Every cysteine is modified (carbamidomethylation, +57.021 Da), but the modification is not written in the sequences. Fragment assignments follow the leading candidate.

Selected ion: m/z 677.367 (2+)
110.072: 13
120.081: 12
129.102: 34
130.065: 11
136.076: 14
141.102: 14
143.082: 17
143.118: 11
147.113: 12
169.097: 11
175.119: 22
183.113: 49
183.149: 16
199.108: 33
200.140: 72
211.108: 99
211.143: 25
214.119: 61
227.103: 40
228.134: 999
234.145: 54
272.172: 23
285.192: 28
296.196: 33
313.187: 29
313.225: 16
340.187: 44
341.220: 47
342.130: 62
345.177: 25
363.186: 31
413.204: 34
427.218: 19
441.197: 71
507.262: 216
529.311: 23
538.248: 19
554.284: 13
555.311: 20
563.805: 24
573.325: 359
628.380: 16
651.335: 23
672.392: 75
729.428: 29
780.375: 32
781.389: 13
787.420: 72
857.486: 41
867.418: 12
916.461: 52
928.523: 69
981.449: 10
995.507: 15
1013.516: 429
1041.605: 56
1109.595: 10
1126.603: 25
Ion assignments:
ion	m/z
y1	147.113
y2	234.145
y3	363.186
y5	573.325
y6	672.392
y7	787.420
y8	916.461
y9	1013.516
y9++	507.262
y10	1126.603
y10++	563.805
b2	228.134
b3	341.220
y1-H2O	129.102
y3-H2O	345.177
y5-H2O	555.311
y9-H2O	995.507
b2-NH3	211.108
a2	200.140
a3	313.225
internal IP-CO	183.149
internal PE-CO	199.108
internal IP	211.143
internal PE	227.103
internal IPE	340.187
internal PED	342.130
internal PIES	427.218
internal PEDV	441.197
internal PEDVP	538.248
internal PEDVPI	651.335
Likeliest peptide: LNIPEDVPIESK (very strong)
Modified residues: none; Molecular formula: C60H100N14O21; Calculated mass: 1352.7187 Da; Bonds covered: 9 of 11; From protein: Protein translocase subunit SecA (secA, Q0RR55); Location: 605-616; Organism: Frankia alni; Precursor neutral mass: 1352.719 Da

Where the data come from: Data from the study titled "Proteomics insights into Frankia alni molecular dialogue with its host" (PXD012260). The sample under study is from Frankia alni ACN14a. Sample details: strain: ACN14a. Digestion of the proteins employed trypsin. Data were collected on Q Exactive.